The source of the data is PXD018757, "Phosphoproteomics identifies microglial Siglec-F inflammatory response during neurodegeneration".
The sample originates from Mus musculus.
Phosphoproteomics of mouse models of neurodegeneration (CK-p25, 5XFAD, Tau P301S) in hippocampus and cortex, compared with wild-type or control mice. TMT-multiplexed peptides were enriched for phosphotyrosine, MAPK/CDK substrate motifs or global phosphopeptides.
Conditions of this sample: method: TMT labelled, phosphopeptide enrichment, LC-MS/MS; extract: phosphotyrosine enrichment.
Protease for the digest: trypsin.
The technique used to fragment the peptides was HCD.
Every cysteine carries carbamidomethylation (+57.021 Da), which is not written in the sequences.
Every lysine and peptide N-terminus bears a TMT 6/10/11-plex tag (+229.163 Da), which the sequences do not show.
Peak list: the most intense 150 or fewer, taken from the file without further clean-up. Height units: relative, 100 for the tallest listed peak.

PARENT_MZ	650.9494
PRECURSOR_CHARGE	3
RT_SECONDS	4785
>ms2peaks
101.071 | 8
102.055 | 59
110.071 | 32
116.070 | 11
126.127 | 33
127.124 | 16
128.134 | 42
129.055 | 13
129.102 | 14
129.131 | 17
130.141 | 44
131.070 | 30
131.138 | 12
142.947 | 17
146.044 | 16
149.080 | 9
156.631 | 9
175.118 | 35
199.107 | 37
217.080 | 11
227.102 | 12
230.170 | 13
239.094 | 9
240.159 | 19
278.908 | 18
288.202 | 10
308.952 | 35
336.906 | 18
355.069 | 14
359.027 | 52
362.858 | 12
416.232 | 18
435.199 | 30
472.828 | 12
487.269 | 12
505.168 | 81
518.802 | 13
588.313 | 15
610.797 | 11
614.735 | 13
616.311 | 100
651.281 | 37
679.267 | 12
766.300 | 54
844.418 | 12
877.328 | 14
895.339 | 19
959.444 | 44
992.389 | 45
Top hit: ADAELDDPESEDMER (prob. 0.99)
Modifications: only the fixed ones | Theoretical neutral mass: 1949.8363 Da | Mass error: -5.1 ppm | Backbone bonds with an ion: 10 of 14 | Precursor neutral mass: 1949.826 Da | Order taken from the database: A1-D2, L5-D6, E11-D12, M13-E14
Peak identities: Imm-E 102.06, tag reporter 126.13, tag reporter 127.12, tag reporter 128.13, tag reporter 129.13, tag reporter 130.14, tag reporter 131.14, y1 175.12, int(PE-CO) 199.11, int(ES) 217.08, int(PE) 227.10, whole tag 230.17, b2 416.23, y3 435.20, b3 487.27, a4 588.31, b4 616.31, y5 679.27, y6 766.30, b6 844.42, y7-H2O 877.33, y7 895.34, b7 959.44, y8 992.39